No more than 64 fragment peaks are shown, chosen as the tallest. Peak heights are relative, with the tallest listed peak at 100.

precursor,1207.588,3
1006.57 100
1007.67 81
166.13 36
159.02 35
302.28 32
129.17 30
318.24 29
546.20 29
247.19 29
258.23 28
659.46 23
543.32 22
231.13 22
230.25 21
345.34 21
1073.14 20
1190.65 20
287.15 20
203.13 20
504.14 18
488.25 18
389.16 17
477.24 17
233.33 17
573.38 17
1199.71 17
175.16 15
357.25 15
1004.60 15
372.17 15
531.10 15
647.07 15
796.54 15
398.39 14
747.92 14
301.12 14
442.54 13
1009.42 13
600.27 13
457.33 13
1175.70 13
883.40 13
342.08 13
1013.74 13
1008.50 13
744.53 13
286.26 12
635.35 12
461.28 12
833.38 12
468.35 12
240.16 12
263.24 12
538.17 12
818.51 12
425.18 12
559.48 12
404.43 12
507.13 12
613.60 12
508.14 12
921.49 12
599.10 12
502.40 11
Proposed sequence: VMAWM(ox)MDTYSMNHGTTVTGVVTGKPIHLGGSLGR
Confidence: 0.40
Competing matches: VM(ox)AWMMDTYSMNHGTTVTGVVTGKPIHLGGSLGR (0.30); VMAWMM(ox)DTYSMNHGTTVTGVVTGKPIHLGGSLGR (0.10); VMAWMMDTYSM(ox)NHGTTVTGVVTGKPIHLGGSLGR (0.10)
Same sequence; the site is what is uncertain.
Peak assignments for the leading candidate:
159.02 → W immonium
175.16 → y1
203.13 → a2
231.13 → b2
302.28 → b3
345.34 → y3
488.25 → b4
546.20 → y6
635.35 → b5
647.07 → y13++
659.46 → y7
796.54 → y8
1006.57 → y10
1007.67 → y10 iso1

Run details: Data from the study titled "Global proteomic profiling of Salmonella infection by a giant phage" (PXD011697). organism=Salmonella phage SPN3US. Sample conditions: material: cells; medium: M9CA medium with glucose. Protease: trypsin. The data come from Orbitrap Fusion Lumos. Fragment masses are of low resolution, good to about 0.5 m/z.